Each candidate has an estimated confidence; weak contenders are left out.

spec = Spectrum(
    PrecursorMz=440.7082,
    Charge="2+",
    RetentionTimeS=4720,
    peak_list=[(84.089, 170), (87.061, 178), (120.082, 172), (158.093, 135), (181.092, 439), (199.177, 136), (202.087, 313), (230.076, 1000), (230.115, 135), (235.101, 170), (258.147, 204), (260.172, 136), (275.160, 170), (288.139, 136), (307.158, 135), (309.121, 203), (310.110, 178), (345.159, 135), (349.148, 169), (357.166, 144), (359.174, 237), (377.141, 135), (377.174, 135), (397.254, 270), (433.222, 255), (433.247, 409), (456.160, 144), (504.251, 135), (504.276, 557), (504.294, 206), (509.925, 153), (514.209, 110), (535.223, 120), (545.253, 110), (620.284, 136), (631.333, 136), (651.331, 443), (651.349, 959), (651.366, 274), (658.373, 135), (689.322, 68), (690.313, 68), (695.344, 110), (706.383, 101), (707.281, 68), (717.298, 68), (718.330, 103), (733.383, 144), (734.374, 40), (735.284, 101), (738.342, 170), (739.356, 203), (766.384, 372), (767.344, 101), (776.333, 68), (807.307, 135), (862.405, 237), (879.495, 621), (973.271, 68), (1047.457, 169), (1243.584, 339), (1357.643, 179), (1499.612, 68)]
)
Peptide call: [Carbamidomethyl]-GDFASAQK (prob. 80%) or GD[Carbamidomethyl]FASAQK (prob. 5%)
Precursor neutral mass: 879.402 Da
Identified fragments under the best match: y4+ = 433.247, y5+ = 504.276, y6+ = 651.349, y7+ = 766.384, b2+ = 230.076, b3+ = 377.141, b5+ = 535.223, y2-NH3+ = 258.147, b7-NH3+ = 717.298, a3+ = 349.148, int ASA = 230.115, immonium F = 120.082

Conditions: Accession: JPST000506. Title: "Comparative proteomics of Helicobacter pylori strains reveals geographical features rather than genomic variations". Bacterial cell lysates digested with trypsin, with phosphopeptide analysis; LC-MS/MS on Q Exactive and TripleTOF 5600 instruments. Sample conditions: organism: Helicobacter pylori. The proteins underwent trypsin digestion.